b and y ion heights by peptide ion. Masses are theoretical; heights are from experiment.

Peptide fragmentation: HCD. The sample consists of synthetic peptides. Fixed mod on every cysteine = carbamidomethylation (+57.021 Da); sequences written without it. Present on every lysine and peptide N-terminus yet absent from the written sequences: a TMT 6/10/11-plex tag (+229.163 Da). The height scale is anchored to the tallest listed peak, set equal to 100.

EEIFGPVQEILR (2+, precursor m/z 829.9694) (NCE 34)
175.119 | 58 (y1)
288.203 | 8 (y2)
359.213 | 55 (b1)
401.287 | 31 (y3)
427.758 | 1 (y7(2+))
488.255 | 100 (b2)
530.330 | 6 (y4)
601.339 | 73 (b3)
748.408 | 56 (b4)
757.457 | 2 (y6)
805.429 | 54 (b5)
854.509 | 22 (y7)
902.482 | 2 (b6)
911.531 | 54 (y8)
1001.551 | 26 (b7)
1058.599 | 56 (y9)
1129.609 | 8 (b8)
1171.683 | 32 (y10)
1258.652 | 24 (b9)
1300.726 | 23 (y11)
1371.736 | 9 (b10)
1484.820 | 11 (b11)

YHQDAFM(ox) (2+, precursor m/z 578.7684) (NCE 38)
166.053 | 29 (y1)
313.122 | 14 (y2)
387.193 | 100 (b4(2+))
393.234 | 12 (b1)
422.711 | 29 (b5(2+))
496.245 | 1 (b6(2+))
530.292 | 23 (b2)
658.351 | 4 (b3)
773.378 | 26 (b4)
844.415 | 10 (b5)
991.484 | 1 (b6)

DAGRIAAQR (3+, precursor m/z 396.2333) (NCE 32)
175.119 | 44 (y1)
303.178 | 9 (y2)
315.182 | 31 (b4(2+))
345.197 | 40 (b1)
357.722 | 5 (y6(2+))
371.724 | 4 (b5(2+))
374.215 | 27 (y3)
386.233 | 4 (y7(2+))
407.243 | 15 (b6(2+))
416.234 | 14 (b2)
421.751 | 100 (y8(2+))
442.761 | 37 (b7(2+))
445.252 | 59 (y4)
473.256 | 19 (b3)
506.790 | 29 (b8(2+))
558.336 | 36 (y5)

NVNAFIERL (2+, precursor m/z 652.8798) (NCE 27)
132.102 | 3 (y1)
288.203 | 57 (y2)
344.213 | 28 (b1)
417.246 | 4 (y3)
443.282 | 22 (b2)
530.330 | 5 (y4)
587.333 | 100 (b8(2+))
628.362 | 24 (b4)
677.398 | 6 (y5)
748.435 | 5 (y6)
775.430 | 28 (b5)
862.478 | 15 (y7)
888.514 | 21 (b6)
1017.557 | 30 (b7)

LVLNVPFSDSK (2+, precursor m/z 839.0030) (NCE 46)
343.254 | 100 (b1)
376.276 | 11 (y1)
442.323 | 69 (b2)
463.308 | 40 (y2)
555.407 | 37 (b3)
578.335 | 5 (y3)
665.367 | 8 (y4)
669.450 | 40 (b4)
768.518 | 3 (b5)
812.435 | 3 (y5)
909.488 | 12 (y6)
1008.556 | 1 (y7)

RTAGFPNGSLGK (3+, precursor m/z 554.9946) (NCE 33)
244.163 | 3 (b2(2+))
273.694 | 6 (y3(2+))
308.192 | 5 (b4(2+))
376.276 | 18 (y1)
381.727 | 20 (b5(2+))
386.271 | 2 (b1)
430.253 | 19 (b6(2+))
433.297 | 100 (y2)
451.269 | 27 (y7(2+))
487.274 | 33 (b7(2+))
515.785 | 20 (b8(2+))
546.381 | 40 (y3)
559.301 | 48 (b9(2+))
615.378 | 4 (b4)
615.843 | 23 (b10(2+))
633.413 | 17 (y4)
644.354 | 7 (b11(2+))
690.435 | 33 (y5)
762.446 | 28 (b5)
804.478 | 14 (y6)
901.530 | 10 (y7)
973.542 | 4 (b7)
1117.595 | 3 (b9)

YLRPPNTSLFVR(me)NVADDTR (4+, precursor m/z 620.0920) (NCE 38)
175.119 | 10 (y1)
276.167 | 100 (y2)
331.713 | 24 (b3(2+))
380.239 | 1 (b4(2+))
391.194 | 6 (y3)
393.234 | 29 (b1)
480.746 | 2 (y8(2+))
485.787 | 4 (b6(2+))
506.221 | 2 (y4)
506.318 | 26 (b2)
536.311 | 3 (b7(2+))
563.333 | 5 (b12(3+))
573.632 | 1 (y15(3+))
577.258 | 4 (y5)
579.827 | 12 (b8(2+))
601.347 | 3 (b13(3+))
603.815 | 5 (y10(2+))
605.983 | 1 (y16(3+))
636.369 | 29 (b9(2+))
658.049 | 1 (b15(3+))
660.357 | 6 (y11(2+))
662.419 | 4 (b3)
676.326 | 1 (y6)
695.711 | 4 (y18(3+))
696.391 | 13 (b16(3+))
703.873 | 10 (y12(2+))
709.903 | 41 (b10(2+))
734.734 | 61 (b17(3+))
754.397 | 10 (y13(2+))
759.438 | 25 (b11(2+))
768.416 | 3 (b18(3+))
790.369 | 5 (y7)
811.418 | 4 (y14(2+))
859.945 | 6 (y15(2+))
908.471 | 10 (y16(2+))

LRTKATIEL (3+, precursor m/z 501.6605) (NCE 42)
132.102 | 100 (y1)
250.181 | 23 (b2(2+))
261.145 | 18 (y2)
300.705 | 5 (b3(2+))
343.254 | 33 (b1)
499.355 | 8 (b2)
514.853 | 21 (b5(2+))
565.377 | 97 (b6(2+))
580.864 | 15 (y8(2+))
600.403 | 31 (b3)
621.919 | 21 (b7(2+))
686.440 | 18 (b8(2+))
903.571 | 5 (y6)

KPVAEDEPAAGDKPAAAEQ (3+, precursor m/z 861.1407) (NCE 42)
147.076 | 23 (y1)
276.119 | 3 (y2)
294.218 | 19 (b1(2+))
342.744 | 6 (b2(2+))
347.156 | 2 (y3)
392.278 | 24 (b3(2+))
418.193 | 1 (y4)
427.797 | 18 (b4(2+))
492.318 | 16 (b5(2+))
549.832 | 100 (b6(2+))
586.283 | 6 (y6)
587.428 | 55 (b1)
614.353 | 24 (b7(2+))
662.879 | 11 (b8(2+))
684.481 | 1 (b2)
698.398 | 10 (b9(2+))
783.549 | 6 (b3)
819.941 | 2 (b12(2+))
854.586 | 4 (b4)
943.541 | 10 (y7)
983.629 | 3 (b5)
998.570 | 2 (b13(2+))
1098.656 | 14 (b6)
1115.589 | 4 (y9)
1186.627 | 2 (y10)
1227.698 | 5 (b7)
1257.664 | 1 (y11)
1354.716 | 1 (y12)

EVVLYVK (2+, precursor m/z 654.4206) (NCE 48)
359.213 | 100 (b1)
376.276 | 33 (y1)
458.281 | 61 (b2)
475.344 | 13 (y2)
557.350 | 41 (b3)
638.407 | 8 (y3)
670.434 | 17 (b4)
751.492 | 4 (y4)
833.497 | 3 (b5)
850.560 | 1 (y5)

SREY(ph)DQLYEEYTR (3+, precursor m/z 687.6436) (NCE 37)
175.119 | 31 (y1)
237.155 | 9 (b2(2+))
276.167 | 6 (y2)
301.677 | 9 (b3(2+))
317.202 | 2 (b1)
423.191 | 8 (b4(2+))
439.230 | 21 (y3)
480.705 | 100 (b5(2+))
544.734 | 46 (b6(2+))
568.273 | 23 (y4)
601.276 | 31 (b7(2+))
682.808 | 14 (b8(2+))
697.315 | 27 (y5)
747.329 | 19 (b9(2+))
811.850 | 14 (b10(2+))
860.378 | 30 (y6)
893.382 | 2 (b11(2+))
943.906 | 3 (b12(2+))
960.403 | 5 (b5)
973.463 | 10 (y7)
1088.461 | 4 (b6)
1101.521 | 16 (y8)
1201.545 | 3 (b7)
1216.548 | 1 (y9)

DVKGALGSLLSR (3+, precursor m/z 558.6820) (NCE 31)
175.119 | 65 (y1)
262.151 | 6 (y2)
345.197 | 42 (b1)
375.235 | 2 (y3)
401.265 | 18 (b3(2+))
429.776 | 12 (b4(2+))
444.266 | 11 (b2)
465.295 | 35 (b5(2+))
488.319 | 4 (y4)
521.837 | 40 (b6(2+))
550.347 | 19 (b7(2+))
575.351 | 4 (y5)
593.863 | 67 (b8(2+))
615.890 | 22 (y10(2+))
632.373 | 24 (y6)
650.405 | 100 (b9(2+))
665.424 | 75 (y11(2+))
706.948 | 70 (b10(2+))
745.457 | 20 (y7)
750.464 | 62 (b11(2+))
816.494 | 8 (y8)
873.515 | 20 (y9)